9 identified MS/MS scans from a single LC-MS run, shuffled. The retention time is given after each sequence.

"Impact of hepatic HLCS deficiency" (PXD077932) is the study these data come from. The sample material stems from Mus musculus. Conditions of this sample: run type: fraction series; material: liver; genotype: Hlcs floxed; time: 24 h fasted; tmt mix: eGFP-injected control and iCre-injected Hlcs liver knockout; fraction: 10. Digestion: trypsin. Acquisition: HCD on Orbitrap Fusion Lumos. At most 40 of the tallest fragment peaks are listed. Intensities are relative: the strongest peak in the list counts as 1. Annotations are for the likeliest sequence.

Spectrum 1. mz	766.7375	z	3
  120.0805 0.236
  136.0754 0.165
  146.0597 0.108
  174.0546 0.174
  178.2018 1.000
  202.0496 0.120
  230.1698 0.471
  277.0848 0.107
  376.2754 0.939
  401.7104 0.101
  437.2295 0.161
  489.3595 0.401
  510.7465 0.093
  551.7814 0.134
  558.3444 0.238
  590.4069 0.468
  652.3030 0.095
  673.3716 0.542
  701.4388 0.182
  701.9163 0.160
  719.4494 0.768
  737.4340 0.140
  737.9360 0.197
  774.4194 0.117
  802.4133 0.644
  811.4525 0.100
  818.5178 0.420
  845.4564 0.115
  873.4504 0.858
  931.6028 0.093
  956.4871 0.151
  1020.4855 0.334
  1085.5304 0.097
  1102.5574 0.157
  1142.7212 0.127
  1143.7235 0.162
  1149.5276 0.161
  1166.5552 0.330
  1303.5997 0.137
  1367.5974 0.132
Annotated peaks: 230.1698 is tag ion, 277.0848 is internal M[Oxidation]E, 376.2754 is y1, 489.3595 is y2, 558.3444 is b4, 590.4069 is y3, 673.3716 is b5, 701.4388 is y4-H2O, 719.4494 is y4, 774.4194 is a6, 802.4133 is b6, 818.5178 is y5, 845.4564 is a7, 873.4504 is b7, 931.6028 is y6, 956.4871 is b8-CH4SO, 1020.4855 is b8, 1085.5304 is b9-CH4SO, 1149.5276 is b9, 1303.5997 is b10-CH4SO, 1367.5974 is b10
Candidate: [TMT6plex]-GTGLDEAM[Oxidation]EW[Dioxidation]LVETLK[TMT6plex], probable, 90%
tR = 74.2 min

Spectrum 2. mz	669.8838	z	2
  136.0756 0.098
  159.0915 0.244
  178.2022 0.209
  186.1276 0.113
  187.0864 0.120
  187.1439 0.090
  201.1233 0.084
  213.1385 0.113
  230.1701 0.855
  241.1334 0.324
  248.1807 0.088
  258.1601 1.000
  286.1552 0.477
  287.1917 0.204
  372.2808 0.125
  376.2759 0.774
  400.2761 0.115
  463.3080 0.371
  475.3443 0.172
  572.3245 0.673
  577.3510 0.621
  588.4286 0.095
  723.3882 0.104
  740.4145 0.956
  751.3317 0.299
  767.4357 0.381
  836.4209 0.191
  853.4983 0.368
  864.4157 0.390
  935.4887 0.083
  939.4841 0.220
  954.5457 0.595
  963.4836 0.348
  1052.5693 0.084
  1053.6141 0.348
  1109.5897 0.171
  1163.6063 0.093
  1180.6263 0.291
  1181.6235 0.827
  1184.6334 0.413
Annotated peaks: 136.0756 is imm. Y, 159.0915 is imm. W, 201.1233 is internal VT, 230.1701 is tag ion, 258.1601 is a2, 286.1552 is b2, 376.2759 is y1, 463.3080 is y2, 577.3510 is y3, 723.3882 is y4-NH3, 740.4145 is y4, 853.4983 is y5, 954.5457 is y6, 1053.6141 is y7
Candidate: WVVTLYNSK[TMT6plex], confident, 99%
tR = 59.1 min

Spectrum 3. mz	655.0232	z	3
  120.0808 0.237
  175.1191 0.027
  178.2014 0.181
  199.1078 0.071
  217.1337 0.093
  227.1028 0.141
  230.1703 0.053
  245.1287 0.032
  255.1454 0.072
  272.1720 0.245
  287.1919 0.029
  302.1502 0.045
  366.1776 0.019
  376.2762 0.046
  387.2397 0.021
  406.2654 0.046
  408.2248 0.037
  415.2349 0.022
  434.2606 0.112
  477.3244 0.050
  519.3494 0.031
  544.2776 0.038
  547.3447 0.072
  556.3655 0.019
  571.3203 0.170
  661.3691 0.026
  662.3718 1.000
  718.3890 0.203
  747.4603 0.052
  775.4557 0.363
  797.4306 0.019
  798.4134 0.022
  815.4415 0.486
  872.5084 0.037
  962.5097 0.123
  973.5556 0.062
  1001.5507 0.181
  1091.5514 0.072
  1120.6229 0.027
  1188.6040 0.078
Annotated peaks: 120.0808 is imm. F, 175.1191 is y1, 199.1078 is internal PE-CO, 217.1337 is internal FP-CO, 227.1028 is internal PE, 230.1703 is tag ion, 245.1287 is internal FP, 255.1454 is y2-NH3, 272.1720 is y2, 287.1919 is b1, 302.1502 is internal PFG, 406.2654 is a2, 408.2248 is y7++, 415.2349 is internal PFGL, 434.2606 is b2, 519.3494 is a3, 544.2776 is internal PFGLE, 547.3447 is b3, 571.3203 is y5, 662.3718 is b4, 718.3890 is y6, 747.4603 is a5, 775.4557 is b5, 797.4306 is y7-H2O, 798.4134 is y7-NH3, 815.4415 is y7, 872.5084 is b6, 962.5097 is y8, 973.5556 is a7, 1001.5507 is b7, 1091.5514 is y9, 1188.6040 is y10
Candidate: [TMT6plex]-GFIDLPEFPFGLEPR, confident, 99%
tR = 79.4 min

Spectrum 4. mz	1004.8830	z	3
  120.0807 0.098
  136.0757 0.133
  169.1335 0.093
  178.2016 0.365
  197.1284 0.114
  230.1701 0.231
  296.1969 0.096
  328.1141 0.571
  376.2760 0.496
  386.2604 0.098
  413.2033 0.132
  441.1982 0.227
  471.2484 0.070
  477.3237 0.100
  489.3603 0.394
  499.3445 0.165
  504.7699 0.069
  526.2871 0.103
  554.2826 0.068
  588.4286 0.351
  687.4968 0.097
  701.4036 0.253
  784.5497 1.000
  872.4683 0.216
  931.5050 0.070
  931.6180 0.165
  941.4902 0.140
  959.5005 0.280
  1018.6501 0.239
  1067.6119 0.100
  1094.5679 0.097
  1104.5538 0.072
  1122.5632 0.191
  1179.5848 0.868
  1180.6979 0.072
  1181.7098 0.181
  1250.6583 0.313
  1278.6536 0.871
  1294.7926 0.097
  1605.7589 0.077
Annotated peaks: 120.0807 is imm. F, 136.0757 is imm. Y, 169.1335 is internal VP-CO, 197.1284 is internal VP, 230.1701 is tag ion, 296.1969 is internal PVV, 328.1141 is internal PDD, 376.2760 is y1, 386.2604 is b2, 441.1982 is internal PDDL, 489.3603 is y2, 499.3445 is b3, 554.2826 is internal PDDLL, 588.4286 is y3, 687.4968 is y4, 701.4036 is b5, 784.5497 is y5, 872.4683 is b7, 931.5050 is a8, 931.6180 is y6, 941.4902 is b8-H2O, 959.5005 is b8, 1018.6501 is y7, 1094.5679 is a9, 1104.5538 is b9-H2O, 1122.5632 is b9, 1179.5848 is b10, 1181.7098 is y8, 1250.6583 is a11, 1278.6536 is b11, 1294.7926 is y9, 1605.7589 is b14
Candidate: [TMT6plex]-GVISDGNSYGVPDDLLYSFPVVIK[TMT6plex], confident, 99%
tR = 78.4 min

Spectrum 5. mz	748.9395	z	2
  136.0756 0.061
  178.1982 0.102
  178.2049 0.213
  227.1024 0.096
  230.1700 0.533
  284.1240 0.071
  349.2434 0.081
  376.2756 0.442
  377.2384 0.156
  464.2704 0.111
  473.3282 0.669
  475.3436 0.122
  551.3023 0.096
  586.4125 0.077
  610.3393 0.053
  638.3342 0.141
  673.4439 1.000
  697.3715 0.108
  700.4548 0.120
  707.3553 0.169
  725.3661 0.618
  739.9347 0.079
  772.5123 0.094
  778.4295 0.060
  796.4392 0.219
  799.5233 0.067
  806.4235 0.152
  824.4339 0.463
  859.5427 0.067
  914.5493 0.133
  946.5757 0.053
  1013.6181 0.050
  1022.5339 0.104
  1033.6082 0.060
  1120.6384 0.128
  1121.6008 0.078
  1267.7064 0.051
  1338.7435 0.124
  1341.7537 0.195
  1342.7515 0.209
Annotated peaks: 230.1700 is tag ion, 349.2434 is a1, 376.2756 is y1, 377.2384 is b1, 464.2704 is b2, 475.3436 is y2, 551.3023 is b3, 610.3393 is a4, 638.3342 is b4, 673.4439 is y4, 697.3715 is a5, 707.3553 is b5-H2O, 725.3661 is b5, 739.9347 is prec-H2O++, 772.5123 is y5, 796.4392 is a6, 806.4235 is b6-H2O, 824.4339 is b6, 859.5427 is y6, 946.5757 is y7, 1022.5339 is b8, 1033.6082 is y8, 1120.6384 is y9, 1121.6008 is b9
Candidate: [TMT6plex]-FSSSSVPTVK[TMT6plex], confident, 99%
tR = 52.3 min

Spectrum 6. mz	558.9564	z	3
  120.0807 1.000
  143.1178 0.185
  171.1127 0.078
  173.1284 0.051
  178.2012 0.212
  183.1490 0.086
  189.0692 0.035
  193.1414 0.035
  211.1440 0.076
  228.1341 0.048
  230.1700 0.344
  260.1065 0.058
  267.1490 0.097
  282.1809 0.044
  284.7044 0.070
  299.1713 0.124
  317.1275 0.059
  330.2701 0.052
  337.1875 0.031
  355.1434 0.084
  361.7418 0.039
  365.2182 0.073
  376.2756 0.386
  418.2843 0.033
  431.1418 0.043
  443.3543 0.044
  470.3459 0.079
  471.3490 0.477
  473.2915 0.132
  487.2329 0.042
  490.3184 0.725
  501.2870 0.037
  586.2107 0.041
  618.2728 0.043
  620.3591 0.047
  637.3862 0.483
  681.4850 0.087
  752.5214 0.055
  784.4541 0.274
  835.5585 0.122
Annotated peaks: 120.0807 is imm. F, 143.1178 is a2, 171.1127 is b2, 189.0692 is internal MG, 228.1341 is internal VQ, 230.1700 is tag ion, 260.1065 is internal QM, 299.1713 is b3, 317.1275 is internal QMG, 376.2756 is y1, 473.2915 is y2-NH3, 487.2329 is b5, 490.3184 is y2, 618.2728 is b6, 620.3591 is y3-NH3, 637.3862 is y3, 784.4541 is y4
Candidate: AVQMGMSSVFFNK[TMT6plex], confident, 99%
tR = 64.2 min

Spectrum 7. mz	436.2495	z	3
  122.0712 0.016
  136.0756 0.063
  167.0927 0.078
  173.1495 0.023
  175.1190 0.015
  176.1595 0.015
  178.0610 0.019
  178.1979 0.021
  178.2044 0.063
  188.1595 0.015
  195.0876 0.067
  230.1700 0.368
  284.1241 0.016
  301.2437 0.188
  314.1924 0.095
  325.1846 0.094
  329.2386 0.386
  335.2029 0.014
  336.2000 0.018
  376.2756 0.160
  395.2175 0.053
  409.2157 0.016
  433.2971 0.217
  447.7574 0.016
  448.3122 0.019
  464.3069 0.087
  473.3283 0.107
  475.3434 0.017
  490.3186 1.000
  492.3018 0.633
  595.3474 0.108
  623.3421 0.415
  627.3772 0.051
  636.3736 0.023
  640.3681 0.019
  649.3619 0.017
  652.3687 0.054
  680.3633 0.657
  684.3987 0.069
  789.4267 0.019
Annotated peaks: 136.0756 is imm. Y, 167.0927 is internal GH-CO, 195.0876 is internal GH, 230.1700 is tag ion, 301.2437 is a1, 314.1924 is y4++, 329.2386 is b1, 376.2756 is y1, 409.2157 is b5++, 433.2971 is y2, 464.3069 is a2, 490.3186 is y3, 492.3018 is b2, 595.3474 is a3, 623.3421 is b3, 627.3772 is y4, 652.3687 is a4, 680.3633 is b4, 684.3987 is y5
Candidate: [TMT6plex]-VYMGHGGK[TMT6plex], confident, 99%
tR = 30.5 min

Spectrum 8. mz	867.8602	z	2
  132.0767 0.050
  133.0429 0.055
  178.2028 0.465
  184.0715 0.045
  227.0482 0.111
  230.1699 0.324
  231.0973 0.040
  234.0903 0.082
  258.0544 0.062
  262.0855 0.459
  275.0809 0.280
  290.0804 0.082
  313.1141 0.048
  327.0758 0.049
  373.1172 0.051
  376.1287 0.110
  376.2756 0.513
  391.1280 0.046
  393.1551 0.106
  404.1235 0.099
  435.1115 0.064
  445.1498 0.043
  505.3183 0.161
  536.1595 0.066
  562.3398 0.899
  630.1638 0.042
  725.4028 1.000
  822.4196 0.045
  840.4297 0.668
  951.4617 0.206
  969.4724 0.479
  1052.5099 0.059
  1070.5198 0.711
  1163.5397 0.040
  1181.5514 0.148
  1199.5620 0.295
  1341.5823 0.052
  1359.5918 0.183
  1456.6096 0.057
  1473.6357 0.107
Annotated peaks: 133.0429 is imm. C(cam), 230.1699 is tag ion, 231.0973 is internal ET, 234.0903 is a2, 262.0855 is b2, 275.0809 is internal C[Carbamidomethyl]N, 290.0804 is internal C[Carbamidomethyl]E, 373.1172 is internal C[Carbamidomethyl]ET-H2O, 376.1287 is b3, 376.2756 is y1, 391.1280 is internal C[Carbamidomethyl]ET, 404.1235 is internal NC[Carbamidomethyl]E, 435.1115 is internal C[Carbamidomethyl]NC[Carbamidomethyl], 505.3183 is y2, 536.1595 is b4, 562.3398 is y3, 725.4028 is y4, 822.4196 is y5-H2O, 840.4297 is y5, 951.4617 is y6-H2O, 969.4724 is y6, 1052.5099 is y7-H2O, 1070.5198 is y7, 1181.5514 is y8-H2O, 1199.5620 is y8, 1341.5823 is y9-H2O, 1359.5918 is y9, 1456.6096 is y10-NH3, 1473.6357 is y10
Candidate: TC[Carbamidomethyl]NC[Carbamidomethyl]ETEDYGEK[TMT6plex], confident, 99%
tR = 25.7 min

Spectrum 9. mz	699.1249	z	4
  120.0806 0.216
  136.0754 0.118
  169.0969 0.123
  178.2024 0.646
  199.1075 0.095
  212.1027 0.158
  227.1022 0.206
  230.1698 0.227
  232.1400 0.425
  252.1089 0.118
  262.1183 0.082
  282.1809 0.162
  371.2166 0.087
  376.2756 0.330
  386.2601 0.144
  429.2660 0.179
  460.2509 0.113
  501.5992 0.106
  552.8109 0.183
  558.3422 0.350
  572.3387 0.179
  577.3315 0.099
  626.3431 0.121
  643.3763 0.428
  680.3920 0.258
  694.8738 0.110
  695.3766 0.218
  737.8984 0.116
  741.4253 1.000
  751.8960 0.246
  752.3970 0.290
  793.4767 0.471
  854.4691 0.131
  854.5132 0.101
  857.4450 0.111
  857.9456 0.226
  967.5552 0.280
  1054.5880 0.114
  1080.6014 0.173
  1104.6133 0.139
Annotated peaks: 120.0806 is imm. F, 169.0969 is internal AP, 199.1075 is internal PE-CO, 212.1027 is internal PN, 227.1022 is internal PE, 230.1698 is tag ion, 232.1400 is y2, 252.1089 is internal HN, 282.1809 is internal IPA, 371.2166 is y7++, 386.2601 is b2, 460.2509 is y4, 501.5992 is b11+++, 552.8109 is b8++, 572.3387 is b3, 626.3431 is b9++, 643.3763 is b4, 694.8738 is b10++, 741.4253 is y7, 751.8960 is b11++, 752.3970 is b11++ iso1, 854.4691 is b6, 854.5132 is y8, 857.4450 is b13++, 857.9456 is b13++ iso1, 967.5552 is b7, 1080.6014 is y10, 1104.6133 is b8
Candidate: [TMT6plex]-GVWAPNLHFHNPNPEIPALLDGR, confident, 99%
tR = 65.3 min